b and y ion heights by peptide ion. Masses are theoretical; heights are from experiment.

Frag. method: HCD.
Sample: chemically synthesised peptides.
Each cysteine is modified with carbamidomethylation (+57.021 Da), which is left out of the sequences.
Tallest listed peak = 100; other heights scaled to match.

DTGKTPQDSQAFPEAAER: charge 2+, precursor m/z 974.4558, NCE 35
175.119,30 (y1) | 217.082,11 (b2)
304.162,8 (y2) | 375.199,14 (y3)
402.198,30 (b4) | 446.236,31 (y4)
503.246,100 (b5) | 575.278,6 (y5)
600.299,3 (b6) | 672.331,94 (y6)
723.336,31 (y13^2) | 728.357,4 (b7)
773.860,7 (y14^2) | 819.400,37 (y7)
837.908,4 (y15^2) | 843.384,5 (b8)
866.418,6 (y16^2) | 890.437,33 (y8)
916.942,6 (y17^2) | 1018.495,14 (y9)
1105.527,55 (y10) | 1220.554,21 (y11)
1276.580,2 (b12) | 1348.613,6 (y12)
1445.666,76 (y13) | 1502.676,4 (b14)
1546.713,8 (y14)

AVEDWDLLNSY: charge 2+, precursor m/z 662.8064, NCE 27
171.113,33 (b2) | 182.081,100 (y1)
269.113,40 (y2) | 300.155,13 (b3)
383.156,11 (y3) | 415.182,15 (b4)
601.262,7 (b5) | 716.289,10 (b6)
829.373,17 (b7) | 942.457,14 (b8)

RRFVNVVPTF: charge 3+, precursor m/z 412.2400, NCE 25
157.108,1 (b2^2) | 166.086,41 (y1)
267.134,2 (y2) | 280.177,1 (b4^2)
313.210,1 (b2) | 337.198,3 (b5^2)
364.187,4 (y3) | 386.732,35 (b6^2)
436.267,100 (b7^2) | 484.793,9 (b8^2)
535.317,61 (b9^2) | 676.366,1 (y6)
772.458,1 (b6) | 871.526,2 (b7)

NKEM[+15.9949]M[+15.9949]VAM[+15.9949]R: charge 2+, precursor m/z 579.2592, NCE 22
175.119,18 (y1) | 243.145,50 (b2)
372.188,19 (b3) | 393.191,24 (y3)
519.223,10 (b4) | 522.238,27 (y8^2)
639.295,10 (y5) | 765.327,14 (b6)
786.331,37 (y6) | 915.373,100 (y7)

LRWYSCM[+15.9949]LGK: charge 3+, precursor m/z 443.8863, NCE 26
147.113,31 (y1) | 204.134,43 (y2)
270.192,38 (b2) | 312.646,11 (y5^2)
317.218,51 (y3) | 353.687,35 (b5^2)
356.162,11 (y6^2) | 456.272,32 (b3)
464.254,52 (y4) | 608.784,15 (y9^2)
619.335,80 (b4) | 624.284,95 (y5)
706.367,43 (b5) | 711.316,100 (y6)
866.398,10 (b6)

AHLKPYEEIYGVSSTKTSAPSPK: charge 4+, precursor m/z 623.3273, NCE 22
209.103,1 (b2) | 244.166,1 (y2)
322.187,1 (b3) | 355.703,1 (b6^2)
420.224,1 (b7^2) | 470.581,1 (y14^3)
484.745,1 (b8^2) | 508.275,1 (y15^3)
541.287,1 (b9^2) | 545.791,1 (y11^2)
594.304,1 (y17^3) | 622.819,3 (b10^2)
623.836,100 (y13^2) | 651.330,1 (b11^2)
681.009,1 (y19^3) | 687.367,1 (y7)
705.367,3 (y14^2) | 723.707,1 (y20^3)
761.402,2 (y21^3) | 761.909,1 (y15^2)
815.462,1 (y8) | 826.430,1 (y16^2)
839.441,1 (b7) | 890.952,1 (y17^2)
968.484,1 (b8) | 1021.010,1 (y19^2)
1081.568,1 (b9)

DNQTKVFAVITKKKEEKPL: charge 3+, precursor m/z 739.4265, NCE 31
132.102,2 (y1) | 229.155,100 (y2)
230.077,8 (b2) | 357.250,5 (y3)
358.136,8 (b3) | 436.266,2 (y7^2)
452.730,2 (b8^2) | 459.183,8 (b4)
486.292,2 (y4) | 500.314,4 (y8^2)
550.837,3 (y9^2) | 587.278,2 (b5)
615.335,3 (y5) | 656.914,2 (y11^2)
686.347,8 (b6) | 737.425,3 (b13^2)
743.430,9 (y6) | 765.966,13 (y13^2)
801.472,4 (b14^2) | 815.501,11 (y14^2)
833.415,4 (b7) | 865.994,3 (b15^2)
871.525,8 (y7) | 879.548,4 (y15^2)
904.452,7 (b8) | 930.072,9 (y16^2)
994.562,24 (b17^2) | 999.620,2 (y8)
1003.521,7 (b9) | 1100.667,4 (y9)
1116.605,2 (b10)

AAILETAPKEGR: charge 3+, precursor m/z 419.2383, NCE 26
143.081,14 (b2) | 175.119,1 (y1)
232.140,7 (y2) | 256.166,6 (b3)
293.669,10 (y5^2) | 329.188,5 (y6^2)
361.183,2 (y3) | 379.711,17 (y7^2)
444.233,36 (y8^2) | 489.278,2 (y4)
500.775,100 (y9^2) | 557.317,47 (y10^2)
586.331,37 (y5) | 592.835,12 (y11^2)
657.368,12 (y6) | 758.416,23 (y7)
887.458,19 (y8) | 1000.542,4 (y9)